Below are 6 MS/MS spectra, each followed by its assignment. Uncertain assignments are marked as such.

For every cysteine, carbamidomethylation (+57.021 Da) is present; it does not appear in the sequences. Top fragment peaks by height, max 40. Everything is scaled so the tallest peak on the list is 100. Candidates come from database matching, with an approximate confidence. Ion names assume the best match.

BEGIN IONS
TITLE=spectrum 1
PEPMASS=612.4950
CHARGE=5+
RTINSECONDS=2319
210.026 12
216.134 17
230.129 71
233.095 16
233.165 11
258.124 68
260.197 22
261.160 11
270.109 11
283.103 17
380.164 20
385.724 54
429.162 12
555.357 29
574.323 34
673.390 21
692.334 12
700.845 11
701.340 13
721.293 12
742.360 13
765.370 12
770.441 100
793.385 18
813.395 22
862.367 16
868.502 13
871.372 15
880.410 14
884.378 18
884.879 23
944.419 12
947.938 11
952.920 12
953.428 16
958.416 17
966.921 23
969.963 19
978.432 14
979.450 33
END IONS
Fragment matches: nothing assigned
Proposed sequence: not identified
Measured neutral mass: 3057.439 Da

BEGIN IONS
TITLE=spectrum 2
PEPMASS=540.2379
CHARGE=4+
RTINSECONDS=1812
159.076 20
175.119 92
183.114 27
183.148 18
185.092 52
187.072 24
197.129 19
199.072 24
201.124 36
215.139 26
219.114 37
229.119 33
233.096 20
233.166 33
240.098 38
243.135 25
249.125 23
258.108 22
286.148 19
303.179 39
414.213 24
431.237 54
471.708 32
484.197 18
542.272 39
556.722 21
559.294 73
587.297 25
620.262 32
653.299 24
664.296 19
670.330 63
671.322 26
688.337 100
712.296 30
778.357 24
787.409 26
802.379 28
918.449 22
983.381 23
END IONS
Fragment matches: y1 +R at 175.12 | y2 +Q at 303.18 | y3 +Q at 431.24 | y4 +Q at 559.29 | y5 +E at 688.34 | y6 +V at 787.41 | y7 +M at 918.45 | b2 +LD at 229.12 | b9 at 983.38 | y2-NH3 at 286.15 | y3-NH3 at 414.21 | y4-NH3 at 542.27 | y5-H2O at 670.33 | y5-NH3 at 671.32 | a2 at 201.12 | internal EL-CO at 215.14 | internal QE-H2O at 240.10 | internal EL at 243.14 | internal QE at 258.11
Proposed sequence: LDGESSELQEQMVEQQQR + an aluminium ion in place of three protons (+23.958 Da) (site open) (fairly high)
Measured neutral mass: 2156.922 Da

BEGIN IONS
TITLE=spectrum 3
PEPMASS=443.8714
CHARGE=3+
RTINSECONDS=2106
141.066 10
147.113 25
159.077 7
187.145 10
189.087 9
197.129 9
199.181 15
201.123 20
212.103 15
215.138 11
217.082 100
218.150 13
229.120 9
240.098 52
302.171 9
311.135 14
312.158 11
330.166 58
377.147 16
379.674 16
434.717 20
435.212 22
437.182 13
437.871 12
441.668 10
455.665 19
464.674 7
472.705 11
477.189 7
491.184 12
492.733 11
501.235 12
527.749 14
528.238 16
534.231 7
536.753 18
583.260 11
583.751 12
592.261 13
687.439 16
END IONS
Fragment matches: y1 +K at 147.11 | y2 +A at 218.15 | y9^2 at 501.24 | y10^2 +A at 536.75 | y2-NH3 at 201.12 | y8-H2O^2 at 434.72 | y8-NH3^2 at 435.21 | y10-H2O^2 at 527.75 | y10-NH3^2 at 528.24 | y11-NH3^2 at 592.26 | b2-H2O at 240.10 | b3-H2O at 311.14 | p-H2O^3 at 437.87
Proposed sequence: EQADFAVEALAK with a calcium ion in place of two protons (+37.947 Da); the site is not settled (low)
Measured neutral mass: 1328.592 Da

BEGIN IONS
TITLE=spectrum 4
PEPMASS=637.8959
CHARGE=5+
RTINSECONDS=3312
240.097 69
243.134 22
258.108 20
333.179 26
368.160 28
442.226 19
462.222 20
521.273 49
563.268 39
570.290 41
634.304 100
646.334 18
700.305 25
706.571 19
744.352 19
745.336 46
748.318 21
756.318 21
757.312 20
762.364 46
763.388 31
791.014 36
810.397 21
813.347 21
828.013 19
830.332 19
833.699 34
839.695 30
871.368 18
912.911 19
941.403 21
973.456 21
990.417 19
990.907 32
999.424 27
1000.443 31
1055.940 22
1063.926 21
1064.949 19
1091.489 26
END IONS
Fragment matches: y3 +DAK at 333.18 | y4 +E at 462.22 | y5 +T at 563.27 | y6 +A at 634.30 | y7 +Q at 762.36 | y17^2 at 1000.44 | b4 at 442.23 | b5 +Q at 570.29 | b15^2 at 912.91 | b18^2 +LED at 1091.49 | y7-H2O at 744.35 | y7-NH3 at 745.34 | y13-NH3^2 at 756.32 | y16-NH3^2 at 941.40 | internal EQ-H2O at 240.10 | internal LE at 243.13 | internal EQ at 258.11
Proposed sequence: ALEQQVEEMKTQLEELEDELQATEDAK + a potassium ion in place of a proton (+37.956 Da) (site open) (low)
Measured neutral mass: 3184.443 Da

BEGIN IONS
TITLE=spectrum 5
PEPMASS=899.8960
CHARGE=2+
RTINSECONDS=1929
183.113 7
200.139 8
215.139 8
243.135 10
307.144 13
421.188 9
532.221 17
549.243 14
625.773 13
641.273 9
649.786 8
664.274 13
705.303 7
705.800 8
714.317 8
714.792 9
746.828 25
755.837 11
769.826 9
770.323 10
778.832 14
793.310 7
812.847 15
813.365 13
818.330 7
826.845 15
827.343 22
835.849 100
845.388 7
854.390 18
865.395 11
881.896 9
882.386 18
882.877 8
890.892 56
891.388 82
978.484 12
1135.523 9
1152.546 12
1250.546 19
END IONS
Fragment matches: y2 +CK at 307.14 | y3 +N at 421.19 | y4 +Q at 549.24 | y5 +D at 664.27 | y10^2 at 649.79 | y11^2 +E at 714.32 | y12^2 +E at 778.83 | b2 +LE at 243.14 | b9 at 1135.52 | b10 +D at 1250.55 | y4-NH3 at 532.22 | y10-NH3^2 at 641.27 | y11-H2O^2 at 705.30 | y11-NH3^2 at 705.80 | y12-H2O^2 at 769.83 | y12-NH3^2 at 770.32 | a2 at 215.14 | p-H2O^2 at 890.89 | p-NH3^2 at 891.39
Proposed sequence: LEEEQIILEDQNCK, carrying a calcium ion in place of two protons (+37.947 Da) at an undetermined site (fairly high)
Measured neutral mass: 1797.777 Da

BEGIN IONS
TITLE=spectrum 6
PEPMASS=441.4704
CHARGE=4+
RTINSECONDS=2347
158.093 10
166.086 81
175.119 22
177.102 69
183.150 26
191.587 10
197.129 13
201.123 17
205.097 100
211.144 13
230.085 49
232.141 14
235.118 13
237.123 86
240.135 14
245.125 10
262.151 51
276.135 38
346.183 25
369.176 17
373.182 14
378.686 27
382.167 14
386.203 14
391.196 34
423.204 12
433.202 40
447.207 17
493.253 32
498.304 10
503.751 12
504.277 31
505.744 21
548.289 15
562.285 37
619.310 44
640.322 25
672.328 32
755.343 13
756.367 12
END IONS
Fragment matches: nothing assigned
Proposed sequence: unassigned
Measured neutral mass: 1761.852 Da

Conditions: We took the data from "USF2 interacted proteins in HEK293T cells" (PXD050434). The sample was obtained from Homo sapiens. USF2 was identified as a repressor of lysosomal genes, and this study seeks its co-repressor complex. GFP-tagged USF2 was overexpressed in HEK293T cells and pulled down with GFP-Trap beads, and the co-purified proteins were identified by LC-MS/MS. Experimental condition: strain: HEK293T; material: cells; genotype: overexpression of GFP-USF2; treatment: GFP-Trap pull-down (bait GFP-USF2); extract: GFP-Trap eluate. Cleavage enzyme: trypsin. MS2 spectra: HCD, acquired on Orbitrap Exploris 240.